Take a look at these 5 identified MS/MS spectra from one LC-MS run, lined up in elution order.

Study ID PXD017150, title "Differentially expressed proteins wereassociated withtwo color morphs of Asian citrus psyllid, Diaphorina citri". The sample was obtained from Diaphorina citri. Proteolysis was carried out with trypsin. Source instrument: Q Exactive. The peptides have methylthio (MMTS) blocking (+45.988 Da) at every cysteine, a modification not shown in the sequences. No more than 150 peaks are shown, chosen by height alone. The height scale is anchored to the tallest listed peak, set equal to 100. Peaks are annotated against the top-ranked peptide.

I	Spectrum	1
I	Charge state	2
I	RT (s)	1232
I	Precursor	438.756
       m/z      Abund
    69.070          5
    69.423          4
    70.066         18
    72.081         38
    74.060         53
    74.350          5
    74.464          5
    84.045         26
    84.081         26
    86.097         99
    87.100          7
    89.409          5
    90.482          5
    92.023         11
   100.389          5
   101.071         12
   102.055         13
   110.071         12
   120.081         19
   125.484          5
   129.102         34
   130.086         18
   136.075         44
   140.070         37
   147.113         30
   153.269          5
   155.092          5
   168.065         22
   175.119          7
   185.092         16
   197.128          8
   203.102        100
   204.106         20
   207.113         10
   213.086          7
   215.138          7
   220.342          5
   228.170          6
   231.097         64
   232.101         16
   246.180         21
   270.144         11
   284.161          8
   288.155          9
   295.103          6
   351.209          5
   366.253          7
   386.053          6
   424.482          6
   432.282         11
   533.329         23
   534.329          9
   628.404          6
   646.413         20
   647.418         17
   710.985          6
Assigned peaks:
ion	m/z
imm V	72.081
a1	74.060
imm E-H2O	84.045
imm K-NH3	84.081
imm L/I	86.097
imm L/I 13C	87.100
imm E	102.055
y1-H2O	129.102
y1-NH3	130.086
y1	147.113
int(IT-H2O)	197.128
a2	203.102
a2 13C	204.106
b2-H2O	213.086
int(IT)	215.138
y2-H2O	228.170
b2	231.097
b2 13C	232.101
y2	246.180
int(TSV-H2O)	270.144
int(TSV)	288.155
y4	432.282
y5	533.329
y5 13C	534.329
y6-H2O	628.404
y6	646.413
Possible sequences:
- TEITSVVK - 0.99

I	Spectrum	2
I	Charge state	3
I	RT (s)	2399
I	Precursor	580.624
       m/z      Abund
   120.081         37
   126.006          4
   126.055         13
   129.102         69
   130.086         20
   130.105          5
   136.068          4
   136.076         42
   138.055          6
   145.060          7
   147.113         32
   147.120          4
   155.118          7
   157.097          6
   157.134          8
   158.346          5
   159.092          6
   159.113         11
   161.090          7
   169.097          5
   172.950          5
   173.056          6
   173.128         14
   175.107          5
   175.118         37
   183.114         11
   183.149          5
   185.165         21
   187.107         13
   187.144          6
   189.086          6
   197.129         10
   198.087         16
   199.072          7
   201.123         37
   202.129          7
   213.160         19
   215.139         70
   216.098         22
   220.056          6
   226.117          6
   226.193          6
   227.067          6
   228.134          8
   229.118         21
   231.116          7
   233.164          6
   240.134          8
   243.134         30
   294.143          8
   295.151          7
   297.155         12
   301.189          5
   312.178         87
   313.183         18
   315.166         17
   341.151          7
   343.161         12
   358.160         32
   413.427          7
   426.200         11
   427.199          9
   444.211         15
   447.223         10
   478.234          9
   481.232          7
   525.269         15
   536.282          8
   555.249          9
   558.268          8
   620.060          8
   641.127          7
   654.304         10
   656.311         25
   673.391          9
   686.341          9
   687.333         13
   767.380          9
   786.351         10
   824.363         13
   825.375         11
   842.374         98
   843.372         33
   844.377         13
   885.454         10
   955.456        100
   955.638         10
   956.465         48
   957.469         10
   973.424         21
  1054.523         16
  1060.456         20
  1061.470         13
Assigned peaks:
ion	m/z
y1	175.118
a2	215.139
b2	243.134
y2-NH3	295.151
int(NTV-H2O)	297.155
y2	312.178
y2 13C	313.183
int(NTV)	315.166
int(DLN)	343.161
b3	358.160
int(DLNT)	444.211
y8^2	478.234
y5	656.311
b6	686.341
y7-H2O	824.363
y7	842.374
y7 13C	843.372
y7 13C2	844.377
y8	955.456
y8 13C	956.465
y8 13C2	957.469
y9	1054.523
Possible sequences:
- IEDLNTVIGETQDHR - 0.99

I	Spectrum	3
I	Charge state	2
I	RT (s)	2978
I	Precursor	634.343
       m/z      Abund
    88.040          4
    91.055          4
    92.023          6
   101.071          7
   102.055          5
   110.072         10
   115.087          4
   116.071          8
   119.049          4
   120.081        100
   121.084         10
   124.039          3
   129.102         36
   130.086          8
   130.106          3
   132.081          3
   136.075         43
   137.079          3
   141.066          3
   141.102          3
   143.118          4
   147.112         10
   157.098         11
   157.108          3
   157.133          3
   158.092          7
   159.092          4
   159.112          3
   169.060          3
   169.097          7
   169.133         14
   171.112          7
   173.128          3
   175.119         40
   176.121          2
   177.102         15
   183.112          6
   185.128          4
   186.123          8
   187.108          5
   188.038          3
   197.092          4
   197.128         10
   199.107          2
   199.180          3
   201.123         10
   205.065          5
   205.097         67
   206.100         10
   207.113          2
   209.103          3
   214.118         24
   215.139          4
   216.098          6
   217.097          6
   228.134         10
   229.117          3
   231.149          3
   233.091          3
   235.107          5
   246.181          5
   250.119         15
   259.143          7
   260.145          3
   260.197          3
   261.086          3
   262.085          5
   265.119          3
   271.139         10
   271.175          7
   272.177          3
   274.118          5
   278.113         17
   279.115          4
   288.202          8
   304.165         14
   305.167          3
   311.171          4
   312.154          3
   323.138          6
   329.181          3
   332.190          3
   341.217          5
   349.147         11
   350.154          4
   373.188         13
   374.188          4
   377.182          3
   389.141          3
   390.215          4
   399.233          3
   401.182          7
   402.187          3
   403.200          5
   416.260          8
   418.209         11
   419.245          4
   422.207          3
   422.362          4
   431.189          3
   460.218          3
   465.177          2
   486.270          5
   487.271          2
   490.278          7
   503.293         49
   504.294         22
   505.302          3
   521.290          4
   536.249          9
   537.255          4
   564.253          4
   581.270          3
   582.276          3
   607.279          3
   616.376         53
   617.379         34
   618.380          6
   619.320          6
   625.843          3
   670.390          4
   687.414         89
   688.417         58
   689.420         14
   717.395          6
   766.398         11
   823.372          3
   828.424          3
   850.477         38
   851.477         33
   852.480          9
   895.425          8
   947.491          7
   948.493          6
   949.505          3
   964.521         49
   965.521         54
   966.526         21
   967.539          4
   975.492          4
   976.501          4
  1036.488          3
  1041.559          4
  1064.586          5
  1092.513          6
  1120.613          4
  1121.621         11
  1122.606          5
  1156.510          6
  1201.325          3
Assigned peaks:
ion	m/z
imm Q	101.071
imm F	120.081
imm F 13C	121.084
int(GV-CO)	129.102
int(GV-CO) 13C	130.106
imm Y	136.075
imm Y 13C	137.079
int(GV)	157.098
y1-H2O	157.108
int(AI-CO)	157.133
y1-NH3	158.092
int(IS-CO)	173.128
y1	175.119
y1 13C	176.121
a2	177.102
int(IS-H2O)	183.112
int(AI)	185.128
int(VN-CO)	186.123
int(IS)	201.123
b2	205.097
b2 13C	206.100
int(YA-CO)	207.113
int(VN)	214.118
int(SQ)	216.098
int(YA)	235.107
int(NY-CO)	250.119
int(GVN)	271.139
y2-NH3	271.175
y2-NH3 13C	272.177
int(NY)	278.113
int(NY) 13C	279.115
y2	288.202
b3	304.165
b3 13C	305.167
int(ISQ-H2O)	311.171
int(ISQ)	329.181
int(VNY)	377.182
a4	390.215
y3-NH3	399.233
b4-NH3	401.182
b4-NH3 13C	402.187
y3	416.260
b4	418.209
y4-NH3	486.270
y4-NH3 13C	487.271
y4	503.293
y4 13C	504.294
y4 13C2	505.302
b5	581.270
y5	616.376
y5 13C	617.379
y5 13C2	618.380
y6-NH3	670.390
y6	687.414
y6 13C	688.417
y6 13C2	689.420
y7	850.477
y7 13C	851.477
y7 13C2	852.480
y8-NH3	947.491
y8-NH3 13C	948.493
y8	964.521
y8 13C	965.521
y8 13C2	966.526
y10	1120.613
Possible sequences:
- FGVNYAISQLR - 0.99

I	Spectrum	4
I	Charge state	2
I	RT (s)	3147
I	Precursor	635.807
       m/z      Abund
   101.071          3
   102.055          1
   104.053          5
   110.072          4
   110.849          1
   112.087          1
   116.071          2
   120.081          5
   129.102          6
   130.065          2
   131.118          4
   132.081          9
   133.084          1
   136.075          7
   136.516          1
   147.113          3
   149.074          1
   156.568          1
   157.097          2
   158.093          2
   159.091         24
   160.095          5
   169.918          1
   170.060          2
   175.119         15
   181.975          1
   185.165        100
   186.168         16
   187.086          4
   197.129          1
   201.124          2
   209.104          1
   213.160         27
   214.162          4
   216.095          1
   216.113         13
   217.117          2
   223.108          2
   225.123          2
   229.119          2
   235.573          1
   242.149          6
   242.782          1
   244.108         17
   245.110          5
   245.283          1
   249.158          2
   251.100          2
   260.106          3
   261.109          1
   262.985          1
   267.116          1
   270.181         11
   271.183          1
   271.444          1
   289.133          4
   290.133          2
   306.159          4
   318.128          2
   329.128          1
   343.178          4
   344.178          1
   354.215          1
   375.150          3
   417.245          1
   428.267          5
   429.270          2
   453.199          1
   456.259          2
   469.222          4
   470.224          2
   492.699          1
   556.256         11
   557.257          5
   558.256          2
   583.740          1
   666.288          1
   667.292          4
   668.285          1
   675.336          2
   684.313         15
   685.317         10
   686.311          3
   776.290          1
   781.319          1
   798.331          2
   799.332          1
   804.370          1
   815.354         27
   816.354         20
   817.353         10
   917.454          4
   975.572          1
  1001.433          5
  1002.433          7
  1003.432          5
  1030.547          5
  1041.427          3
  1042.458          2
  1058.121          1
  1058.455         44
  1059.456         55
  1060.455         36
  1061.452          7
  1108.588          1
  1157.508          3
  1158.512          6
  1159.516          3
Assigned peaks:
ion	m/z
imm Q	101.071
imm M	104.053
imm R-NH3	112.087
int(VG-CO)	129.102
imm Y	136.075
int(VG)	157.097
y1-NH3	158.093
imm W	159.091
imm W 13C	160.095
y1	175.119
a2	185.165
a2 13C	186.168
b2	213.160
b2 13C	214.162
int(GW-CO)	216.113
int(GW-CO) 13C	217.117
int(SY-CO)	223.108
int(GW)	244.108
int(GW) 13C	245.110
int(SY)	251.100
int(MQ)	260.106
int(MQ) 13C	261.109
b3	270.181
b3 13C	271.183
y2-NH3	289.133
int(WM-CO)	290.133
y2	306.159
int(WM)	318.128
int(VGW)	343.178
int(VGW) 13C	344.178
int(GWM)	375.150
a4	428.267
a4 13C	429.270
b4	456.259
y3	469.222
y3 13C	470.224
y4	556.256
y4 13C	557.257
y4 13C2	558.256
y5-NH3	667.292
y5	684.313
y5 13C	685.317
y6-NH3	798.331
y6-NH3 13C	799.332
y6	815.354
y6 13C	816.354
y6 13C2	817.353
y7	1001.433
y8-NH3	1041.427
y8	1058.455
y8 13C	1059.456
y8 13C2	1060.455
y8 13C3	1061.452
Possible sequences:
- IVGWMQSYMR - 0.99

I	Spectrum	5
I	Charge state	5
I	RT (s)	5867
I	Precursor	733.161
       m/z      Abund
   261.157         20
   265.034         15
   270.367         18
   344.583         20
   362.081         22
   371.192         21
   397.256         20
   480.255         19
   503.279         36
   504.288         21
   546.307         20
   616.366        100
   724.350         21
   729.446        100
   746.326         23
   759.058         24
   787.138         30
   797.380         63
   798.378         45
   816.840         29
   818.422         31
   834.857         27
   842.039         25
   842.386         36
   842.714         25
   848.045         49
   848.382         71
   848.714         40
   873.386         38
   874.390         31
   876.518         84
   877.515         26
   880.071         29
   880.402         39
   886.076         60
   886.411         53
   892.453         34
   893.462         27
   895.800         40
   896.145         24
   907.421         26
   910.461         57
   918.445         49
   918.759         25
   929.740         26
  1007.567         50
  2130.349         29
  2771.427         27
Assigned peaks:
ion	m/z
int(FI)	261.157
int(PCD)	362.081
int(LQE)	371.192
b5	480.255
y4	503.279
y4 13C	504.288
y5	616.366
y6	729.446
b8	797.380
b8 13C	798.378
b23^3	848.045
b23^3 13C	848.382
b23^3 13C2	848.714
b16^2	873.386
y7	876.518
y7 13C	877.515
b9-H2O	892.453
b9-H2O 13C	893.462
b9	910.461
y8	1007.567
Possible sequences:
- HTIAGTTDLPCDVTHHPKPTEDEIMFILQEVK - 0.90